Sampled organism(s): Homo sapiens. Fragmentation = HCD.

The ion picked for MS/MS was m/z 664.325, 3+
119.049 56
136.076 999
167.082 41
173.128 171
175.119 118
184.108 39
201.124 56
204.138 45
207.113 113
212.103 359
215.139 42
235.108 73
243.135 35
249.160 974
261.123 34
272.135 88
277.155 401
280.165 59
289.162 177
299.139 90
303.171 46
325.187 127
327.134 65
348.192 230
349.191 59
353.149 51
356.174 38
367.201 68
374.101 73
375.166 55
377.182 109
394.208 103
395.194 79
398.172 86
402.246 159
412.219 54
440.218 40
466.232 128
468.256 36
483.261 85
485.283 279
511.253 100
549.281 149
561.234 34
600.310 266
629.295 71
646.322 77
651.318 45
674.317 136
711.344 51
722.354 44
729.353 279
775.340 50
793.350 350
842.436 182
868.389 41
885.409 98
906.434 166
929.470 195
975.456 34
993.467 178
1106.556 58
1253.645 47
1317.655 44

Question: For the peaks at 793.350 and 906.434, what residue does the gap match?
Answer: The step is 113.084; leucine or isoleucine (L/I) has residue mass 113.084 and matches it.

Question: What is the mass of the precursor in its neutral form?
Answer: Applying (m/z − 1.00728) × 3 yields 1989.953 Da.

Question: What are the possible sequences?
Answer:
1) YLAYYPNLSLEDM(+15.99)LNR [almost certain, 99%]

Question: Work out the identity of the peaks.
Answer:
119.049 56 ?
136.076 999 Imm-Y
167.082 41 ?
173.128 171 int LS-CO
175.119 118 y1+
184.108 39 int PN-CO
201.124 56 int LS
204.138 45 ?
207.113 113 int AY-CO
212.103 359 int PN
215.139 42 int LE-CO
235.108 73 int AY
243.135 35 int LE
249.160 974 a2+
261.123 34 int YP
272.135 88 y2-NH3+
277.155 401 b2+
280.165 59 ?
289.162 177 y2+
299.139 90 int YY-CO
303.171 46 ?
325.187 127 int PNL
327.134 65 int YY
348.192 230 b3+
349.191 59 ?
353.149 51 ?
356.174 38 ?
367.201 68 ?
374.101 73 ?
375.166 55 int YPN
377.182 109 ?
394.208 103 ?
395.194 79 ?
398.172 86 int AYY
402.246 159 y3+
412.219 54 int PNLS
440.218 40 ?
466.232 128 ?
468.256 36 ?
483.261 85 a4+
485.283 279 y4-CH4SO+
511.253 100 b4+
549.281 149 y4+
561.234 34 ?
600.310 266 y5-CH4SO+
629.295 71 ?
646.322 77 a5+
651.318 45 ?
674.317 136 b5+
711.344 51 ?
722.354 44 ?
729.353 279 y6-CH4SO+
775.340 50 y6-H2O+
793.350 350 y6+
842.436 182 y7-CH4SO+
868.389 41 b7-NH3+
885.409 98 b7+
906.434 166 y7+
929.470 195 y8-CH4SO+
975.456 34 y8-H2O+
993.467 178 y8+
1106.556 58 y9+
1253.645 47 y11-CH4SO+
1317.655 44 y11+